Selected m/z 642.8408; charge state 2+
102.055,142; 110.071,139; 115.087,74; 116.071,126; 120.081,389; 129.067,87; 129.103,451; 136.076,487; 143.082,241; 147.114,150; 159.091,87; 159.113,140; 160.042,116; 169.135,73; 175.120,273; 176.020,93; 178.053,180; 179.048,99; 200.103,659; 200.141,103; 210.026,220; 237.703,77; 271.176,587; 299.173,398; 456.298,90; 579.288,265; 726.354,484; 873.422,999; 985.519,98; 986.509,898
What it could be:
  AAGVIFFGSPYR (confidence 0.99)
Mods: none
Theoretical neutral mass: 1283.6663 Da
Backbone bonds with an ion: 7 of 11
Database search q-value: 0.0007
Order not fixed by the main ion series: G8-Y11
Fragment annotation: 115.087 a2 | 120.081 Imm-F | 129.067 internal AG | 136.076 Imm-Y | 143.082 b2 | 175.120 y1 | 200.103 b3 | 271.176 a4 | 299.173 b4 | 579.288 y5 | 726.354 y6 | 873.422 y7 | 986.509 y8

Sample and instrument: Digestion: trypsin. Run on Orbitrap Fusion. These are deconvoluted peaks, so an ion of higher charge, the precursor included, can appear at its 1+ m/z.